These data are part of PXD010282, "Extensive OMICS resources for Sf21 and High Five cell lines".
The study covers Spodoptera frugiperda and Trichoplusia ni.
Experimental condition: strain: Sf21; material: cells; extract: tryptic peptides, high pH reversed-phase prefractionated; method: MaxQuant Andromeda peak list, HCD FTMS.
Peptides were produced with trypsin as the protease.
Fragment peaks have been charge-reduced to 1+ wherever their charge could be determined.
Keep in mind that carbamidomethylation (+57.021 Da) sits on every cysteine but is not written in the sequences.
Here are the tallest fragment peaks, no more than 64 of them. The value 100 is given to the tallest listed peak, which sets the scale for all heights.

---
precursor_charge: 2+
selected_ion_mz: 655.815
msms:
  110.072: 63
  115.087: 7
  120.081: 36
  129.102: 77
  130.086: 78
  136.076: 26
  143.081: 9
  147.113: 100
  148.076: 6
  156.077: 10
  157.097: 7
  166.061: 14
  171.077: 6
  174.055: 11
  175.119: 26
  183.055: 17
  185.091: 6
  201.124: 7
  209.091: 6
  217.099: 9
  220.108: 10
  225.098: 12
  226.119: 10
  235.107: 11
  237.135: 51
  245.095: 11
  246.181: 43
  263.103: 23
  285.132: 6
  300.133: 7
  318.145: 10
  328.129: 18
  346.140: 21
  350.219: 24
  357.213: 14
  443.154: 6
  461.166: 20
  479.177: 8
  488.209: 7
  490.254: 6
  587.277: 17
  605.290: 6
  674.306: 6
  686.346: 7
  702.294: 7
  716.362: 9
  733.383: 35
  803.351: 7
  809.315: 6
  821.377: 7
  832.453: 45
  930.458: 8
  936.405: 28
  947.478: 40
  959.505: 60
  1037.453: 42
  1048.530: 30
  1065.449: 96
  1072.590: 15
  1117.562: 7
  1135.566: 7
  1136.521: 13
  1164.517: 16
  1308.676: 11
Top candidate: [Formyl]-FSTDVSRDEVK, 90%
PTMs: formylation on the N-terminus
Molecular formula: C55H87N15O22
Bonds covered: 9 of 10
Assignments:
120.081 → immonium F
129.102 → y_1-H2O
130.086 → y_1-NH3
147.113 → y_1
148.076 → a_1
235.107 → a_2
245.095 → b_2-H2O
246.181 → y_2
263.103 → b_2
346.140 → b_3-H2O
357.213 → y_3-H2O
461.166 → b_4-H2O
479.177 → b_4
488.209 → int. SRDE
490.254 → y_4
716.362 → y_6-NH3
733.383 → y_6
821.377 → b_7
832.453 → y_7
930.458 → y_8-NH3
936.405 → b_8
947.478 → y_8
1037.453 → a_9
1048.530 → y_9
1065.449 → b_9
1135.566 → y_10
1136.521 → a_10
1164.517 → b_10